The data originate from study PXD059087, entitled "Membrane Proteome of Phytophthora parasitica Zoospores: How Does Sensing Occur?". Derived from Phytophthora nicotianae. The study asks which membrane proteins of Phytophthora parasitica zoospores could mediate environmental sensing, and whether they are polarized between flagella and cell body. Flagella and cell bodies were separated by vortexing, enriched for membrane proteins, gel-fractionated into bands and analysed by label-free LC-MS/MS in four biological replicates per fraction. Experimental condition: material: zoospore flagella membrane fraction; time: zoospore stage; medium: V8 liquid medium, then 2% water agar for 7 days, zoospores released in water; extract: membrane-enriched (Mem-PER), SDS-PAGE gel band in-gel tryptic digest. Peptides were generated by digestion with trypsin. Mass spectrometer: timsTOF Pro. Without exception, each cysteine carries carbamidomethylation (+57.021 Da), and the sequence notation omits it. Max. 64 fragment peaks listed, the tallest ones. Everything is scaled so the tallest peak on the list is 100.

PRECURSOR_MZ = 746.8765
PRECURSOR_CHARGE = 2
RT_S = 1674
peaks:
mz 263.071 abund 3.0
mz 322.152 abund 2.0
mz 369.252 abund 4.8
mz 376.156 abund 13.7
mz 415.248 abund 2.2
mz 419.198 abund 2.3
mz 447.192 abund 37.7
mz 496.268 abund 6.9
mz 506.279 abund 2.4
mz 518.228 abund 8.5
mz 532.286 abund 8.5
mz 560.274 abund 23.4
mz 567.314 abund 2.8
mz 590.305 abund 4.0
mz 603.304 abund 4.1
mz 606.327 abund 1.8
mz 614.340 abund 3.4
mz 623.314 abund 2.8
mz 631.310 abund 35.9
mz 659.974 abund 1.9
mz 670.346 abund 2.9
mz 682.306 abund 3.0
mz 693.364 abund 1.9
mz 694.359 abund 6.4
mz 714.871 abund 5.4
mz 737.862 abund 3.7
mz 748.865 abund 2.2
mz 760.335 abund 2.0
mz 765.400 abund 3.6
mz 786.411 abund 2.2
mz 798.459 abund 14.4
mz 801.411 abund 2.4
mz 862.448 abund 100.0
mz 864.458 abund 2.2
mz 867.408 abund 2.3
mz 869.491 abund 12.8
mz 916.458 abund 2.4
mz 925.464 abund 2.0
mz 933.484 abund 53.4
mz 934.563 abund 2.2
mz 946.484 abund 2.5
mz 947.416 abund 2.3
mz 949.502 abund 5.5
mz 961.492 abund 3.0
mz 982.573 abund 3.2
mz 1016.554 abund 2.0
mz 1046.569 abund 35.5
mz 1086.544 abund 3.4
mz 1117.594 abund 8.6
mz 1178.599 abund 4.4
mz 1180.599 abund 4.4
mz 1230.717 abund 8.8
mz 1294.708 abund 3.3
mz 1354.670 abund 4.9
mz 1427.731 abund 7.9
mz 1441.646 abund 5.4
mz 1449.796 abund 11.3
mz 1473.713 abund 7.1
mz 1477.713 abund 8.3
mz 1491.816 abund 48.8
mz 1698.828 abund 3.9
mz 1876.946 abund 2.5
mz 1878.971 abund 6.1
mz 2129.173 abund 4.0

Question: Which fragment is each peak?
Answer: b(2) at 263.071 | y(2) at 322.152 | int LAIA at 369.252 | b(3) at 376.156 | a(4) at 419.198 | b(4) at 447.192 | y(4) at 506.279 | b(5) at 560.274 | b(6)-CH4SO at 567.314 | b(6) at 631.310 | y(6) at 694.359 | precursor-H2O^2 at 737.862 | y(7) at 765.400 | y(8) at 862.448 | y(9)-CH4SO at 869.491 | y(9)-NH3 at 916.458 | y(9) at 933.484 | y(10)-CH4SO at 982.573 | y(10) at 1046.569 | y(11) at 1117.594

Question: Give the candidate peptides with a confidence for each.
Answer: {"DM(ox)LAIAPATSIAM(ox)R": 0.99}

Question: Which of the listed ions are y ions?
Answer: y2, y4, y6, y7, y8, y9, y10 and y11.